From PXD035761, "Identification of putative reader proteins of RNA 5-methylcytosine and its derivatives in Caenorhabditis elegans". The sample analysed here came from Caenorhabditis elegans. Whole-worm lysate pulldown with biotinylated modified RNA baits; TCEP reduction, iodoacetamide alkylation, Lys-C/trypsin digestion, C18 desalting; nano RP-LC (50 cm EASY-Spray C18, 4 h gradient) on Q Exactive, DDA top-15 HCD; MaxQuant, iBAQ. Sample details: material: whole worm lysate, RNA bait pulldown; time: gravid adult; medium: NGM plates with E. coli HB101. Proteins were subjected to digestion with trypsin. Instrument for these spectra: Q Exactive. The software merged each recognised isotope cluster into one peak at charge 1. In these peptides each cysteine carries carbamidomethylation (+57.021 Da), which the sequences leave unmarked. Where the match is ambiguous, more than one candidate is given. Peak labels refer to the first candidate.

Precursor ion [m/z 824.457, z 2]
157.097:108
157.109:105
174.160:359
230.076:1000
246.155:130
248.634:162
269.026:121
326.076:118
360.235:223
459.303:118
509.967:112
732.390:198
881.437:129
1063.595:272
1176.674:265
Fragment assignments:
360.235 y3 +GRK
459.303 y4 +V
1063.595 y9
1176.674 y10 +L
732.390 y13++ +GET
Assignment: ALGETLNEYVVVGRK
Confidence: probable, 90%
Chemical formula: C73H122N20O23
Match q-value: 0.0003
Protein: Large ribosomal subunit protein eL20 (rpl-18A, O44480)
Position in protein: 5-19
Neutral mass: 1646.899 Da